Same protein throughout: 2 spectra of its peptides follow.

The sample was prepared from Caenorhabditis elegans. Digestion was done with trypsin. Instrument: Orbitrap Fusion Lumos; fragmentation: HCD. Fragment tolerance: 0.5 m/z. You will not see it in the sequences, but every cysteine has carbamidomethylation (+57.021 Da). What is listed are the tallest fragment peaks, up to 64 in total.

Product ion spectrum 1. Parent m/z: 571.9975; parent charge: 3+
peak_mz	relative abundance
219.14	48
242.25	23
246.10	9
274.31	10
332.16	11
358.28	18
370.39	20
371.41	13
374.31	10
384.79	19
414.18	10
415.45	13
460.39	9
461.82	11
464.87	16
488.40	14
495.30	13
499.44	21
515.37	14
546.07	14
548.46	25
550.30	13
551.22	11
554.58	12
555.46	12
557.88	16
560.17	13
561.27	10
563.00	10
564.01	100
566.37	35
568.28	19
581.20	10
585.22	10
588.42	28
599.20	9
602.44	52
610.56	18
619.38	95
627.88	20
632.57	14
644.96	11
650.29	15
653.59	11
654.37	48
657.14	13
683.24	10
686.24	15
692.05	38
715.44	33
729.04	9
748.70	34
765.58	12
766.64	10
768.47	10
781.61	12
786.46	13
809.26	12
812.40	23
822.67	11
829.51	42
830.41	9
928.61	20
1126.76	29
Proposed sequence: AFLKQPTVNLNNKAR [high, 99%]
Interpreted peaks:
- y2, 246.10
- y3, 374.31
- y4, 488.40
- y5, 602.44
- y6, 715.44
- y6^2+, 358.28
- y7, 829.51
- y7^2+, 415.45
- y8, 928.61
- y8^2+, 464.87
- y9^2+, 515.37
- y10, 1126.76
- y10^2+, 564.01
- y11^2+, 627.88
- y12^2+, 692.05
- y13^2+, 748.70
- b2, 219.14
- b3, 332.16
- b4, 460.39
- b5, 588.42
- b7, 786.46
- b7-18, 768.47
- b7-18^2+, 384.79
- precursor-18^3+, 566.37
- y7 isotope, 830.41

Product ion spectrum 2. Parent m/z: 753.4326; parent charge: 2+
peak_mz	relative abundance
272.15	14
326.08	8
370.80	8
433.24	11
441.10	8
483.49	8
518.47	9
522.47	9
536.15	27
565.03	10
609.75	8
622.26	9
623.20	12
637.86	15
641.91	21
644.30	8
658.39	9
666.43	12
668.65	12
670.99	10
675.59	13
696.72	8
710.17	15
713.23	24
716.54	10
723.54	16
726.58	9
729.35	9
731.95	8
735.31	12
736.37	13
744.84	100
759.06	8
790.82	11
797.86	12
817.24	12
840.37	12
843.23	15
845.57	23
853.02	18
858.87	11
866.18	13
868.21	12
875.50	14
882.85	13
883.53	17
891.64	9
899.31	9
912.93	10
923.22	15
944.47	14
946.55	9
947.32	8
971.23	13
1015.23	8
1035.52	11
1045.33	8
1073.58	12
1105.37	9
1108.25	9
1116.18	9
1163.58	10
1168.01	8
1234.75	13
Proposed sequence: YIREVGLGFKAPR [high, 99%]
Interpreted peaks:
- y2, 272.15
- y6, 675.59
- y8, 845.57
- y9, 944.47
- y10, 1073.58
- b3, 433.24
- b9, 1035.52
- b10, 1163.58
- b11, 1234.75
- y3-17, 326.08
- b5-17, 644.30
- precursor-18^2+, 744.84

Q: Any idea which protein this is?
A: Small ribosomal subunit protein uS17 (rps-11, Q20206).

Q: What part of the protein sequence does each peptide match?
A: AFLKQPTVNLNNKAR (8-22), YIREVGLGFKAPR (33-45).

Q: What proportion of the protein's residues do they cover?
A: 28 of 155 residues, which is 18%.